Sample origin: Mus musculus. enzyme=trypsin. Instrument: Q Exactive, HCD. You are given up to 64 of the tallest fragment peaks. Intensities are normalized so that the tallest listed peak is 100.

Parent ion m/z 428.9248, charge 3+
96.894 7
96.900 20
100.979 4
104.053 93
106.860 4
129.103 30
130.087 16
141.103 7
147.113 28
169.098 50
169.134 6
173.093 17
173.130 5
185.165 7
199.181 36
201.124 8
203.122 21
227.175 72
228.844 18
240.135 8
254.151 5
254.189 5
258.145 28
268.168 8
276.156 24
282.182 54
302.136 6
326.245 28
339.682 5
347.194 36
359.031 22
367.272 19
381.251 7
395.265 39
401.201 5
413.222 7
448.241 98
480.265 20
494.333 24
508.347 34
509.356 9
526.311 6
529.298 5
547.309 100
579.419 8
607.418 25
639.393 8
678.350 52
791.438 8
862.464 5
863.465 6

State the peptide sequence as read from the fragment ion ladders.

The neutral mass is 1283.753 Da for the 3+ precursor at m/z 428.9248.

Series: y; read from: C-terminus; start: water plus a proton (19.018):
y1 147.113: +128.095 = K
y2 276.156: +129.043 = E
y3 347.194: +71.038 = A
y4 448.241: +101.047 = T
y5 547.309: +99.068 = V
y6 678.350: +131.041 = M
y7 791.438: +113.088 = L/I
y8 862.464: +71.026 = A
Mass difference, last y ion to MH+: 422.30 = an unresolved gap

b series read N-terminus first; origin at a proton (1.007):
b2 227.175: +226.168 = possibly L/I + L/I
b3 326.245: +99.070 = V
b5 494.333: +168.088 = maybe A + P; order not shown
b6 607.418: +113.085 = L/I

From b 326.245, y 862.464 and the neutral mass: 97.06 = P

The steps fix (226.168 Da)VPALMVTAEK, where a mass stands for residues that they leave open. Read L as L or I.

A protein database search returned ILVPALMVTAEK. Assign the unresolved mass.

226.168: IL, 226.168 by calculation
Peptide mass: 1283.752 Da (calculated).

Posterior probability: 0.99
Fragment assignments: 104.053 is imm(M); 129.103 is y1-H2O; 130.087 is y1-NH3; 141.103 is PA-CO internal; 147.113 is y1; 169.098 is PA internal; 173.093 is TA internal; 173.130 is VT-CO internal; 199.181 is a2; 201.124 is VT internal; 227.175 is b2; 258.145 is y2-H2O; 268.168 is VPA internal; 276.156 is y2; 282.182 is PAL internal; 302.136 is TAE internal; 326.245 is b3; 339.682 is y6++; 347.194 is y3; 381.251 is LVPA internal; 401.201 is VTAE internal; 413.222 is PALM internal; 448.241 is y4; 480.265 is y9++; 494.333 is b5; 529.298 is y5-H2O; 547.309 is y5; 607.418 is b6; 678.350 is y6; 791.438 is y7; 862.464 is y8